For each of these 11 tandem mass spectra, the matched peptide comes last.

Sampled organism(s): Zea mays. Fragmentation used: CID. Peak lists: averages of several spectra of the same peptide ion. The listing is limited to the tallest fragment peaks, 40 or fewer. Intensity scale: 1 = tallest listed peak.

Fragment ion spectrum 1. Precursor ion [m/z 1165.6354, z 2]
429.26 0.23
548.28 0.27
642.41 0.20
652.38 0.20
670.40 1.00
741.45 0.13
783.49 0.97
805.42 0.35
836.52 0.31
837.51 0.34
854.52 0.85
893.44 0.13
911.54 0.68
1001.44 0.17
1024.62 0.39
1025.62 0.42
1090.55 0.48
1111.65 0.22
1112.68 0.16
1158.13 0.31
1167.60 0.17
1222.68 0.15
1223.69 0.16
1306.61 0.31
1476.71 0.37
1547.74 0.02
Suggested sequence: TTLLQLLAGLSEPTSGSIC(cam)IQK
Match confidence: strong
Residues whose order the peaks leave open: T1-L4, Q5-L6, P13-S15, G16-I18, C19-K22
Ions assigned: 670.40 b6, 783.49 b7, 854.52 b8, 911.54 b9, 1090.55 y10, 1025.62 b10 iso1, 1024.62 b10, 1476.71 y14, 805.42 y7, 836.52 b8-H2O, 1306.61 y12, 548.28 y4, 429.26 b4, 1111.65 b11, 652.38 b6-H2O, 642.41 a6, 1223.69 b12-H2O iso1, 1222.68 b12-H2O, 1547.74 y15

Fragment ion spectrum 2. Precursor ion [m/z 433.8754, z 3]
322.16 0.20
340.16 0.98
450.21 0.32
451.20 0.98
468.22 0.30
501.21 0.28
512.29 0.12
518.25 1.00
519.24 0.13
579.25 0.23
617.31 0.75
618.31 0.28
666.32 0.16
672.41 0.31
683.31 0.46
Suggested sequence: WYAPVSQQPSH
Match confidence: strong
Residues whose order the peaks leave open: W1-P4, S6-Q7, P9-H11
Ions assigned: 518.25 b4, 451.20 y4-NH3, 340.16 y3, 617.31 b5, 683.31 y6, 450.21 y4-H2O, 468.22 y4, 618.31 b5 iso1, 579.25 y5-NH3, 322.16 a2, 519.24 b4 iso1

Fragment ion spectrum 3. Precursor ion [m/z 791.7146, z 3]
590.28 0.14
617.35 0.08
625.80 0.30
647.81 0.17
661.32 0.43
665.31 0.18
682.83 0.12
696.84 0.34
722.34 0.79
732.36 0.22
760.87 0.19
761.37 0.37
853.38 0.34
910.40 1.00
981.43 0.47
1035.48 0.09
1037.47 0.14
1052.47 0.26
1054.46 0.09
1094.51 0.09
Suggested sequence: VSLWQEHLGEAAAAGMGDDLFR
Match confidence: strong
Residues whose order the peaks leave open: V1-L3, W4-E10, D18-R22
Ions assigned: 910.40 y8, 722.34 y6, 981.43 y9, 661.32 b12^2+, 853.38 y7, 696.84 b13^2+, 625.80 b11^2+, 1052.47 y10, 732.36 b14^2+, 760.87 b15^2+, 665.31 y5, 1037.47 y19^2+, 590.28 b10^2+

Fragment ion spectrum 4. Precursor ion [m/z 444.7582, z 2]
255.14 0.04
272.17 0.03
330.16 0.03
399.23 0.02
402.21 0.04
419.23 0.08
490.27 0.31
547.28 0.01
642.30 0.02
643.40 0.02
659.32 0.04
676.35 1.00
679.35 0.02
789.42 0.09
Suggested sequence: VIWAFPR
Match confidence: very strong
Residues whose order the peaks leave open: P6-R7
Ions assigned: 676.35 y5, 490.27 y4, 789.42 y6, 419.23 y3, 255.14 y2-NH3, 402.21 y3-NH3, 659.32 y5-NH3, 272.17 y2, 330.16 y5-NH3^2+, 399.23 b3

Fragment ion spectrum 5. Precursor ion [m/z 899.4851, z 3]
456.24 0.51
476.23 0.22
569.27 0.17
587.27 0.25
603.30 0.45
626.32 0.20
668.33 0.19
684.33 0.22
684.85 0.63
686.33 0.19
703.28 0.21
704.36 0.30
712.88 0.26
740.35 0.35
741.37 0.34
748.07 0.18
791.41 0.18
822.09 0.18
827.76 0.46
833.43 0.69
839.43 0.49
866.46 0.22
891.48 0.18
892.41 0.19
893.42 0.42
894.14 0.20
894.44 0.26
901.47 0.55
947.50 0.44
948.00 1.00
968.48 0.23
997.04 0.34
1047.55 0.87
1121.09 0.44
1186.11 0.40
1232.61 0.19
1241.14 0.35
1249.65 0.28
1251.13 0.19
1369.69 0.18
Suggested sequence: VVQEFTVDLNKPLVFQVGHLEER
Match confidence: strong
Residues whose order the peaks leave open: Q3-E4, D8-L9, N10-Q16, G18-R23
Ions assigned: 1047.55 y18^2+, 833.43 y14^2+, 456.24 b4, 839.43 y7, 603.30 b5, 1121.09 y19^2+, 947.50 y16^2+, 740.35 y6, 1241.14 y21-NH3^2+, 997.04 y17^2+, 704.36 b6, 1249.65 y21^2+, 866.46 y22^3+, 686.33 b6-H2O

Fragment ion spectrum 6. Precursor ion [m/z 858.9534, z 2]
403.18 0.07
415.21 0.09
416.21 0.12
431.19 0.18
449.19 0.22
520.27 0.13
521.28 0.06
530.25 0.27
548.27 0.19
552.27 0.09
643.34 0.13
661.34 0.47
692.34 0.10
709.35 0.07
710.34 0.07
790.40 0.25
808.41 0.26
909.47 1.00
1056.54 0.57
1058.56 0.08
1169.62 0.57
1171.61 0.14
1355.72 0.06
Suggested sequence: VFDSVLFPIFDYVR
Match confidence: strong
Residues whose order the peaks leave open: V1-D3, P8-F10, D11-R14
Ions assigned: 909.47 y7, 1169.62 y9, 1056.54 y8, 661.34 b6, 530.25 b5-H2O, 808.41 b7, 790.40 b7-H2O, 449.19 b4, 548.27 b5, 431.19 b4-H2O, 643.34 b6-H2O, 520.27 a5, 415.21 int DSVL, 552.27 y4, 521.28 a5 iso1, 1355.72 y11

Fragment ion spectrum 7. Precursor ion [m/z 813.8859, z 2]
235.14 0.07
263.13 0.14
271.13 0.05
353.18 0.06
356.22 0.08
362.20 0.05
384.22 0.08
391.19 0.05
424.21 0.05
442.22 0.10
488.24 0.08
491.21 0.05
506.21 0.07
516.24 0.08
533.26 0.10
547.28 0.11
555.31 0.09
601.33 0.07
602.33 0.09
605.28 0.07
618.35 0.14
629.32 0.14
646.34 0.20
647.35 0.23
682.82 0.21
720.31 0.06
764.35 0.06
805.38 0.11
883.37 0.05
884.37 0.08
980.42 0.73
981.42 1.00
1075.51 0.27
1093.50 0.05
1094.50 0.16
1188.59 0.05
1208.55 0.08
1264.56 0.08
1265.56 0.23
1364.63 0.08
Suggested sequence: VYVGN(deam)LPYDVDSER
Match confidence: very strong
Residues whose order the peaks leave open: S12-R14
Ions assigned: 980.42 y8, 1075.51 y9-H2O, 647.35 b6, 1265.56 y11, 682.82 y12^2+, 629.32 b6-H2O, 263.13 b2, 805.38 parent-NH3^2+, 547.28 y9^2+, 1208.55 y10, 1364.63 y12, 516.24 b5-H2O, 605.28 y5, 506.21 y4, 235.14 a2, 720.31 y6, 764.35 y13^2+, 1093.50 y9, 883.37 y7, 391.19 y3, 362.20 b3

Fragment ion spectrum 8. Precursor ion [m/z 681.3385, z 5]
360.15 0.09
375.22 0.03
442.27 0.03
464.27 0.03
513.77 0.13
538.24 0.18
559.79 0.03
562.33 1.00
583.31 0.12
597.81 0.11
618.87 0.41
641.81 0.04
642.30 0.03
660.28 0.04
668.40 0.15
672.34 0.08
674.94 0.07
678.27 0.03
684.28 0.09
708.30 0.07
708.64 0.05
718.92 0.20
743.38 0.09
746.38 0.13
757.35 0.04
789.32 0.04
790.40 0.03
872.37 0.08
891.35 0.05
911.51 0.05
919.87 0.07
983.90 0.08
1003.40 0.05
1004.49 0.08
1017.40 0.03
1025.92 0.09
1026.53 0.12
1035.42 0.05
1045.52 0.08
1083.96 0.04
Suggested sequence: VEVHEYDMSEKDDFGGQTVLPVSELRPGIR
Match confidence: strong
Residues whose order the peaks leave open: V1-Y6, S9-D13, F14-G15, P21-V22, S23-R26, P27-R30
Ions assigned: 562.33 y10^2+, 618.87 y11^2+, 718.92 y13^2+, 668.40 y12^2+, 1025.92 b18-NH3^2+, 983.90 b17^2+, 872.37 b7, 919.87 b16^2+, 891.35 b15^2+, 1003.40 b8, 757.35 b6, 789.32 b13^2+, 1083.96 b19^2+, 375.22 y10^3+, 442.27 y4, 464.27 y8^2+

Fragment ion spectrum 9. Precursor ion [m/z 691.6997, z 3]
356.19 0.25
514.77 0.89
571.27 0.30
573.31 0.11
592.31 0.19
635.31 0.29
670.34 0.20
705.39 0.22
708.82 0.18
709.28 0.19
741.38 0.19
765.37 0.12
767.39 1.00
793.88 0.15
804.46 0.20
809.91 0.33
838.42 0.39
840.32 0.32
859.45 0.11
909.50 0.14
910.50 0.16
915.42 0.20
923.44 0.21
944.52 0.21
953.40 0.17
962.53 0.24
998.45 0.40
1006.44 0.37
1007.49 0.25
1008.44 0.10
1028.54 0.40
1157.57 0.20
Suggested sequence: VANAVHLVGTIC(cam)APVHMQR
Match confidence: very strong
Residues whose order the peaks leave open: V1-A4, G9-T10, H16-R19
Ions assigned: 767.39 y6, 998.45 y8, 838.42 y7, 809.91 y14^2+, 571.27 y4, 635.31 y11^2+, 356.19 b4, 962.53 b10, 705.39 b7, 944.52 b10-H2O, 804.46 b8, 670.34 y5, 592.31 b6, 741.38 y13^2+, 859.45 y15^2+

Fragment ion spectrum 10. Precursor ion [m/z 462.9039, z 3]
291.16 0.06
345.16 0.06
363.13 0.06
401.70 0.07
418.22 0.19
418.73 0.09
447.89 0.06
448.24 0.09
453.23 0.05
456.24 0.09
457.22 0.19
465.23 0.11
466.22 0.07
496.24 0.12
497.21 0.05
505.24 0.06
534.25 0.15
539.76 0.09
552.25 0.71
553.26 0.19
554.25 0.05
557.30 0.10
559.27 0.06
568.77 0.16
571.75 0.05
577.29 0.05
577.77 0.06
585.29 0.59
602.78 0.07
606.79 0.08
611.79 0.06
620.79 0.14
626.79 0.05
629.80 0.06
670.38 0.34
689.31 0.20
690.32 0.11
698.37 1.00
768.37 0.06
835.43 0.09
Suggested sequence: VRAEELHSSSGSK
Match confidence: very strong
Residues whose order the peaks leave open: V1-E4
Ions assigned: 698.37 b6, 552.25 y6, 585.29 b5, 670.38 a6, 689.31 y7, 553.26 y6 iso1, 418.22 b7^2+, 457.22 parent-NH3^3+, 568.77 b11-NH3^2+, 534.25 y6-H2O, 620.79 b12^2+, 496.24 b9-H2O^2+, 465.23 y5, 557.30 a5, 539.76 b10-H2O^2+, 835.43 b7, 418.73 b7^2+ iso1, 456.24 b4, 401.70 y8^2+, 466.22 y9^2+, 611.79 b12-H2O^2+, 345.16 y7^2+, 505.24 b9^2+, 291.16 y3, 577.29 b11^2+, 453.23 b8-NH3^2+

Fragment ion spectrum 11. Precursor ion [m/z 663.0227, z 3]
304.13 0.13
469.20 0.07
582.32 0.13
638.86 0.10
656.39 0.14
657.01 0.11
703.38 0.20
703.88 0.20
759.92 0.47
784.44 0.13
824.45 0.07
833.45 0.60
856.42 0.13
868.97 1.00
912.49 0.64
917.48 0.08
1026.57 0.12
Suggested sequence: YSAFIELHIEQGPILEK
Match confidence: very strong
Residues whose order the peaks leave open: I9-E10, G12-K17
Ions assigned: 868.97 y15^2+, 912.49 y16^2+, 833.45 y14^2+, 759.92 y13^2+, 703.88 y12^2+ iso1, 703.38 y12^2+, 656.39 y6, 784.44 y7, 304.13 b3-H2O, 582.32 y10^2+, 1026.57 y9, 657.01 parent-H2O^3+, 638.86 y11^2+, 824.45 y14-H2O^2+, 469.20 b4